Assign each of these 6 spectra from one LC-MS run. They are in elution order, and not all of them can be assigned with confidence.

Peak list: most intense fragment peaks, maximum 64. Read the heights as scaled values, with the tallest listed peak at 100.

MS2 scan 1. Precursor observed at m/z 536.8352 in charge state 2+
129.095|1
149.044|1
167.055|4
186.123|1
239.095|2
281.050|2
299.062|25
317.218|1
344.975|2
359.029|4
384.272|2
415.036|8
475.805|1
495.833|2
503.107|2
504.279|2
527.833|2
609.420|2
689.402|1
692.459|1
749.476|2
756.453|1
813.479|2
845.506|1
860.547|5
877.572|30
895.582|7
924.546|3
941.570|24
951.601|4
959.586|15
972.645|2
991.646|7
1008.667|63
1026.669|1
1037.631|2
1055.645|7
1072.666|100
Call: KVRPKM[Oxidation]GKI (prob. 90%)
Modified residues: oxidation on M6 | Molecular formula: C47H89N15O11S | Explained intensity: 51% | Backbone bonds with an ion: 6 of 8
Assigned peaks: y3 317.22, b3 384.27, p-H2O^2 527.83, b5 609.42, y6 689.40, b6-CH4SO 692.46, b7-CH4SO 749.48, b6 756.45, b7 813.48, y7 845.51, b8-CH4SO 877.57, b8-NH3 924.55, b8 941.57, p 1072.67

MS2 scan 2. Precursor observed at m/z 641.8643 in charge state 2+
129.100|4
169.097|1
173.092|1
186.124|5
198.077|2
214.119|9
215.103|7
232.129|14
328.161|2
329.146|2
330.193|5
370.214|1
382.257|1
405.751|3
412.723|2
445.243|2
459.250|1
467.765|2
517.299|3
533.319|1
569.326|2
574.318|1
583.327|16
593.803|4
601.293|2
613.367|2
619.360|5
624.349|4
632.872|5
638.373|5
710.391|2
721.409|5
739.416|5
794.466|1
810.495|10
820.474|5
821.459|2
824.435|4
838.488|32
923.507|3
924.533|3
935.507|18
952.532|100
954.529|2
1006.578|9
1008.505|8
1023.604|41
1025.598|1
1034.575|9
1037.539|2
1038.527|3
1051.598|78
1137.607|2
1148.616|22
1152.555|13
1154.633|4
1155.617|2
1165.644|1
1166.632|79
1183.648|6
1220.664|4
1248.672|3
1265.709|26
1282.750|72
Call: KPRAGQTVNVNV (prob. 99%)
Modified residues: none | Molecular formula: C54H95N19O17 | Explained intensity: 58% | Backbone bonds with an ion: 8 of 11
Assigned peaks: y2-H2O 214.12, y2-NH3 215.10, y2 232.13, int(NVN) 328.16, b7^2 370.21, b3 382.26, y4 445.24, b9-H2O^2 467.77, b10-H2O^2 517.30, b11-H2O^2 574.32, b11^2 583.33, b6 638.37, b7-H2O 721.41, b7 739.42, a8 810.50, b8-H2O 820.47, b8-NH3 821.46, b8 838.49, a9 924.53, b9-NH3 935.51, b9 952.53, a10 1023.60, b10-NH3 1034.58, b10 1051.60, y11-NH3 1137.61, b11-NH3 1148.62, y11 1154.63, b11 1165.64

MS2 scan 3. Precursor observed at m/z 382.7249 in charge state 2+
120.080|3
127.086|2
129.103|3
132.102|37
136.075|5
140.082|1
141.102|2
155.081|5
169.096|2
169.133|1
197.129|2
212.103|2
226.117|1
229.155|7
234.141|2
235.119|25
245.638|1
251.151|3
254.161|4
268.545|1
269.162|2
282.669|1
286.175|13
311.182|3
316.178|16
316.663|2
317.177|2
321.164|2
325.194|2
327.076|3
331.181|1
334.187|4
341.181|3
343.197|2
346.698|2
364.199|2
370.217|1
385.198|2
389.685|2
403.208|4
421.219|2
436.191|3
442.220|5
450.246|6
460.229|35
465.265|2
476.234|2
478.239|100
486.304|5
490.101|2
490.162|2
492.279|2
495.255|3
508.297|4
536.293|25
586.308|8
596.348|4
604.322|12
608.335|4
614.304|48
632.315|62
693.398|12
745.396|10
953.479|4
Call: APRPGGPL (prob. 95%)
Modified residues: none | Molecular formula: C34H57N11O9 | Explained intensity: 21% | Backbone bonds with an ion: 7 of 7
Assigned peaks: y1 132.10, a2 141.10, b2 169.10, y2 229.16, y3 286.18, b7^2 317.18, b3 325.19, y4 343.20, a6 508.30, b6 536.29, y6 596.35, y7 693.40

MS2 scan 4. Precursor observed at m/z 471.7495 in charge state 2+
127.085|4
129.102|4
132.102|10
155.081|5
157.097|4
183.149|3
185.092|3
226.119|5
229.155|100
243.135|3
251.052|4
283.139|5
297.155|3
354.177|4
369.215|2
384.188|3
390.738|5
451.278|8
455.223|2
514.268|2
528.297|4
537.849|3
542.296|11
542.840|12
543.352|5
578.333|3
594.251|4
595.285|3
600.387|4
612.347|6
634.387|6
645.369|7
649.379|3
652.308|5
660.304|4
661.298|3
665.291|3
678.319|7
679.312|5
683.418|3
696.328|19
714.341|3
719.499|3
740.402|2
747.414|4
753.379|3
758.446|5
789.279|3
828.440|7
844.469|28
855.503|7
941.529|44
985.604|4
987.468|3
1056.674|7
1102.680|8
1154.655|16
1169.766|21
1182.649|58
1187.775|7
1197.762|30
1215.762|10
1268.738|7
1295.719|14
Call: GPQATTGTPL (prob. 95%)
Modified residues: none | Molecular formula: C40H67N11O15 | Explained intensity: 27% | Backbone bonds with an ion: 6 of 9
Assigned peaks: a2 127.09, y1 132.10, b2 155.08, y2 229.16, b3 283.14, int(PQA) 297.16, b4 354.18, y4-H2O 369.22, b5 455.22, b7-H2O 595.29, b8-H2O 696.33, b8 714.34

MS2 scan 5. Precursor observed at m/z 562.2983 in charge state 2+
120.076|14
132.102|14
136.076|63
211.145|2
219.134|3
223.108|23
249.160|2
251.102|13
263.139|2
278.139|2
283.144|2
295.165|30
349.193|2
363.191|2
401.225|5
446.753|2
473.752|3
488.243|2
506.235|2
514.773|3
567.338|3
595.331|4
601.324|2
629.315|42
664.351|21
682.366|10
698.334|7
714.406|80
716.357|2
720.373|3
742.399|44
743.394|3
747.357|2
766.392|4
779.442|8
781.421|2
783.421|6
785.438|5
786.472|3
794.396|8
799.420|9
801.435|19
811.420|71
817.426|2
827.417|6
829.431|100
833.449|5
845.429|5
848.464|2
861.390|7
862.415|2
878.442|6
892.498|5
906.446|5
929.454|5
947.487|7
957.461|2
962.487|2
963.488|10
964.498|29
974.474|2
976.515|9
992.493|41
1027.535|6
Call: FPRNNISYL (prob. 95%)
Modified residues: none | Molecular formula: C52H78N14O14 | Explained intensity: 75% | Backbone bonds with an ion: 6 of 8
Assigned peaks: y1 132.10, imm Y 136.08, int(SY-CO) 223.11, int(SY) 251.10, y2 295.17, b6-NH3^2 363.19, b3 401.23, int(PRNNI) 595.33, a5 601.32, b5 629.32, int(PRNNIS) 682.37, a6 714.41, b6 742.40, a7 801.44, b7-H2O 811.42, b7 829.43, a8 964.50, y8 976.52, b8 992.49

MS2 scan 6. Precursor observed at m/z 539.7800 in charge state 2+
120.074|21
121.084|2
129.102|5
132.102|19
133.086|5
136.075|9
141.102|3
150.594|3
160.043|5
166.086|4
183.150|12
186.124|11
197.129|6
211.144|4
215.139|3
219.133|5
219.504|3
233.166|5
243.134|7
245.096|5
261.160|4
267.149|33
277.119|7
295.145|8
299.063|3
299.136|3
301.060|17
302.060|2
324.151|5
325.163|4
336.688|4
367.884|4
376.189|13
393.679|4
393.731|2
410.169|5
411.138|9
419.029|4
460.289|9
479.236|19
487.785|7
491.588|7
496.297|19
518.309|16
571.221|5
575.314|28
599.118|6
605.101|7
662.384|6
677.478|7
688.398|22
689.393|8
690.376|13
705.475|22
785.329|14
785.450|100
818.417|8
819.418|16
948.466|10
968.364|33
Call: no peptide assigned

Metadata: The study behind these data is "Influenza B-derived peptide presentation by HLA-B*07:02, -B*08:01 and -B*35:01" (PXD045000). Organism: Homo sapiens. Conditions of this sample: strain: C1R.B*07:02; material: B-lymphoblastoid cells; genotype: transfected with HLA-B*07:02; treatment: uninfected; extract: HLA class I peptides immunopurified with W6/32 antibody; fraction: pool 9. Measurement was carried out with no protease digestion. Run on Q Exactive.